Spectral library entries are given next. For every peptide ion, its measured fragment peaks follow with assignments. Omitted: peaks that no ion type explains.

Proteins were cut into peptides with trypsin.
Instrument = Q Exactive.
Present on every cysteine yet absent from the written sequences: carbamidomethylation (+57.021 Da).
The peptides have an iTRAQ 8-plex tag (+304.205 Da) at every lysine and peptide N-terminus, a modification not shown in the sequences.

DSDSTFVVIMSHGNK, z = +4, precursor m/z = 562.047
110.071 100 imm. H
171.149 28 int(VV-CO)
185.164 47 int(VI-CO)
199.144 31 int(VV)
213.160 20 int(VI)
219.150 26 int(FV-CO)
225.098 25 int(SH)
247.144 26 int(FV)
305.208 28 tag ion
380.222 58 y4++
420.236 61 b1
423.738 47 y5++
451.315 52 y1
489.260 39 y6++
545.799 45 y7++
565.355 18 y2
595.334 38 y8++
622.293 66 b3
622.381 64 y3
691.315 34 b4-H2O
709.323 32 b4
759.436 25 y4
792.364 69 b5-H2O
810.372 44 b5
846.476 26 y5
957.437 34 b6
1056.504 18 b7
Match probability: 99%